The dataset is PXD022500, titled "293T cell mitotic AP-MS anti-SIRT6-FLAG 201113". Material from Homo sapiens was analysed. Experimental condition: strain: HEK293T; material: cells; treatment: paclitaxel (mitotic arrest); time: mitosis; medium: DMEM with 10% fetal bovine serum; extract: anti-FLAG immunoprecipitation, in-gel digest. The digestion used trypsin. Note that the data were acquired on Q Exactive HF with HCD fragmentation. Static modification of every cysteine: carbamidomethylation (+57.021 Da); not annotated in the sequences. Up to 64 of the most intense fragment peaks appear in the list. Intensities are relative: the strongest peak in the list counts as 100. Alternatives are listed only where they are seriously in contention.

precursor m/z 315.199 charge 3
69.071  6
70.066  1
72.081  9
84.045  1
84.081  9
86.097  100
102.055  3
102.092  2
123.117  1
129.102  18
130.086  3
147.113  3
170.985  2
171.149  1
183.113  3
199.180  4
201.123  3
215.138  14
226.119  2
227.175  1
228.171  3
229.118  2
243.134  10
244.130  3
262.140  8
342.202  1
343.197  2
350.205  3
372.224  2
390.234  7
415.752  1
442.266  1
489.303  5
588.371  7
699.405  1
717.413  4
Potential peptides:
1. ILEVVKDK 99%
PTMs: none
Chemical formula: C43H78N10O13
Calculated mass: 942.5750 Da
Intensity explained: 92%
Cleavages seen: 7 of 7
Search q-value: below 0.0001
Organism: Homo sapiens
Neutral mass: 942.575 Da
Order not shown by the fragments: none
Assignments:
- y1, 147.113
- y2, 262.140
- y3, 390.234
- y4, 489.303
- y5, 588.371
- y6, 717.413
- y7++, 415.752
- b2, 227.175
- y1-H2O, 129.102
- y1-NH3, 130.086
- y2-H2O, 244.130
- y3-H2O, 372.224
- y6-H2O, 699.405
- y6-H2O++, 350.205
- a2, 199.180
- internal-EV-CO, 201.123
- internal-LE-CO, 215.138
- internal-VK, 228.171
- internal-EV, 229.118
- internal-LE, 243.134
- internal-LEV, 342.202
- internal-VKD, 343.197
- internal-VVKD, 442.266
- imm. V, 72.081
- imm. E-H2O, 84.045
- imm. K-NH3, 84.081
- imm. L/I, 86.097
- imm. E, 102.055